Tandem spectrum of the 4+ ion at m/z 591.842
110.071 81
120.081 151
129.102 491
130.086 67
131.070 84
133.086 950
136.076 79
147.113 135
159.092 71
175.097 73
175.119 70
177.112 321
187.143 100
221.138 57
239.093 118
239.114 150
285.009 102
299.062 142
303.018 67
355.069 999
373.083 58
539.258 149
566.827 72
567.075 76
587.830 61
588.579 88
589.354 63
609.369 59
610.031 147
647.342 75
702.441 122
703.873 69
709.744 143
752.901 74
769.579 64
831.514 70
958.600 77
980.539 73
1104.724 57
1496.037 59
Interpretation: THKGDIKQQAWIQKISELIK
P(correct): 90%
Elemental formula: C107H178N30O30
Calculated monoisotopic mass: 2363.3325 Da
Bonds covered: 8 of 19
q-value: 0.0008
Protein: Cell growth-regulating nucleolar protein (LYAR, Q9NX58)
Residues: 67-86
Protein's organism: Homo sapiens
Order not fixed by the main ion series: T1-H2, K3-D5, I6-W11, Q13-K14, S16-E17
Peak annotations: {"110.07": "imm H", "129.10": "y1-H2O", "130.09": "y1-NH3", "147.11": "y1", "159.09": "imm W", "187.14": "y3²⁺", "239.11": "b2", "539.26": "b5", "589.35": "y5", "609.37": "y15³⁺", "647.34": "b11²⁺", "702.44": "y6", "703.87": "b12²⁺", "958.60": "y8"}

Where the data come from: Taxon: Homo sapiens. The sample: strain: HCT116; material: cells; health: colon carcinoma; treatment: untreated; dose: 0 M; time: 0 min; extract: di-Gly peptide enrichment of TUBE-captured ubiquitylated proteins. Proteolysis: trypsin. The spectra were recorded on Q Exactive.